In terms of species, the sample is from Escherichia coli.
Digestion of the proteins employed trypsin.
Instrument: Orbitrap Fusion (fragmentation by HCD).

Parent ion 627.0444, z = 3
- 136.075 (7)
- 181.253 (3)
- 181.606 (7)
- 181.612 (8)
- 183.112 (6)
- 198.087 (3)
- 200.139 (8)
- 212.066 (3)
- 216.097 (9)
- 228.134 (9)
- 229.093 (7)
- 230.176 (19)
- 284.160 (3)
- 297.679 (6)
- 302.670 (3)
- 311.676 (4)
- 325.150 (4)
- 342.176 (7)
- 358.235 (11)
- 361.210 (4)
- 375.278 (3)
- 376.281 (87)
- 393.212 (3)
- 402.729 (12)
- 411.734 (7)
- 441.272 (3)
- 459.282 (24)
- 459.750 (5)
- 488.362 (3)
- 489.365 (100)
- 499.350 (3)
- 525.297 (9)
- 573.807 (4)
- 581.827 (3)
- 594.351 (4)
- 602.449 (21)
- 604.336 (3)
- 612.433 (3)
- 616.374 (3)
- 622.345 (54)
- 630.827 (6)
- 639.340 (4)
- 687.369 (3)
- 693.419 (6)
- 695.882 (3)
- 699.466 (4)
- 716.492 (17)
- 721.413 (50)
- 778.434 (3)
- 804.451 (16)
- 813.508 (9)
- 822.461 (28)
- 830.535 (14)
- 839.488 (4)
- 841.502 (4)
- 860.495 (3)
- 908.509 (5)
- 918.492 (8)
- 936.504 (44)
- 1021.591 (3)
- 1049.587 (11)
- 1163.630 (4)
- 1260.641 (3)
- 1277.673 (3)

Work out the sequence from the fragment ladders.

Precursor: m/z 627.0444; charge: 3+; neutral mass: 1878.111 Da.

Here is the y series, read from the C-terminus and starting from water plus a proton (19.018):
y1 376.281: +357.263 = K(+229.16)
y2 489.365: +113.084 = L/I
y3 602.449: +113.084 = L/I
y4 716.492: +114.043 = N
y5 830.535: +114.043 = N
Gap between the last y ion and the whole peptide (MH+): 1048.58 = a gap of unknown composition

b ladder from the N-terminus, baseline proton = 1.007:
b1 358.235: +357.228 = Q with the terminal +229.16
b2 459.282: +101.047 = T
b3 622.345: +163.063 = Y
b4 721.413: +99.068 = V
b5 822.461: +101.048 = T
b6 936.504: +114.043 = N
b7 1049.587: +113.083 = L/I
b8 1163.630: +114.043 = N
b9 1277.673: +114.043 = N
(MH+ - H2O) less the final b ion: 583.44 = a gap of unknown composition

We match the spectrum to (tmt)-QTYVTNLNNLIK(tmt), calculated mass 1878.098 Da. Telling L from I takes more than these masses.

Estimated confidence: 99%
Peak assignments: imm. Y = 136.08, internal-TN-H2O = 198.09, internal-NL-CO = 200.14, internal-TN = 216.10, internal-NL = 228.13, internal-NN = 229.09, b1 = 358.24, y1 = 376.28, b2-H2O = 441.27, b2 = 459.28, y2 = 489.37, a3 = 594.35, y3 = 602.45, b3-H2O = 604.34, b3 = 622.35, a4 = 693.42, y4-NH3 = 699.47, y4 = 716.49, b4 = 721.41, b5-H2O = 804.45, y5-NH3 = 813.51, b5 = 822.46, y5 = 830.54, a6 = 908.51, b6-H2O = 918.49, b6 = 936.50, a7 = 1021.59, b7 = 1049.59, b8 = 1163.63, b9-NH3 = 1260.64, b9 = 1277.67